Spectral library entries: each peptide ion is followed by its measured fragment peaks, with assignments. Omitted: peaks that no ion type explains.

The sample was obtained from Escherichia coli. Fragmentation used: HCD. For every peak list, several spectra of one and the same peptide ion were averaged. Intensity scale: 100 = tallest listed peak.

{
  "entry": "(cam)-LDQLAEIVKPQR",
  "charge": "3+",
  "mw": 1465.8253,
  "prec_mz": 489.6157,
  "ions": {"143.12": [100, "a1"],"157.13": [5, "internal LA-CO"],"175.12": [16, "y1"],"185.13": [7, "internal LA"],"201.09": [6, "internal AE"],"244.09": [21, "internal DQ"],"258.15": [7, "a2"],"286.14": [7, "b2"],"314.17": [5, "internal LAE"],"357.18": [7, "internal DQL"],"400.23": [27, "y3"],"470.79": [6, "y8^2"],"528.33": [17, "y4"],"582.85": [6, "b10^2"],"627.40": [19, "y5"],"740.48": [11, "y6"],"869.53": [12, "y7"],"940.56": [14, "y8"]}
}
Certainty: high, 85%
Lower-ranked matches: LD(cam)QLAEIVKPQR	very low, 15%

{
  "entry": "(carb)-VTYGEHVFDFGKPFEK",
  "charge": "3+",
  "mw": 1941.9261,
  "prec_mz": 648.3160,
  "ions": {"110.07": [30, "immonium H"],"115.09": [100, "a1"],"120.08": [26, "immonium F"],"129.10": [34, "y1-H2O"],"136.08": [33, "immonium Y"],"143.08": [53, "b1"],"147.11": [15, "y1"],"237.13": [12, "internal HV"],"244.13": [16, "b2"],"276.16": [12, "y2"],"324.13": [19, "internal GEH"],"374.17": [15, "internal PFE"],"520.28": [66, "y4"],"675.84": [18, "y11^2"],"687.38": [24, "y6-H2O"],"705.39": [13, "y6"],"768.88": [23, "y13^2"],"850.41": [22, "y14^2"],"852.46": [19, "y7"],"900.93": [28, "y15^2"],"967.49": [12, "y8"],"1114.56": [34, "y9"],"1213.62": [16, "y10"]}
}
Certainty: very high, 99%

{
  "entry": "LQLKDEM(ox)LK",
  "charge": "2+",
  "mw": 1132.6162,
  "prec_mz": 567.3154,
  "ions": {"101.07": [10, "immonium Q"],"129.10": [50, "y1-H2O"],"130.09": [18, "y1-NH3"],"147.11": [28, "y1"],"225.12": [23, "b2-NH3"],"242.15": [100, "b2"],"327.24": [14, "a3"],"501.77": [13, "y8-H2O^2"],"502.26": [25, "y8-NH3^2"],"587.30": [13, "y5-CH4SO"],"651.30": [18, "y5"],"715.40": [11, "y6-CH4SO"],"779.40": [23, "y6"],"828.48": [29, "y7-CH4SO"],"892.48": [30, "y7"]}
}
Certainty: very high, 99%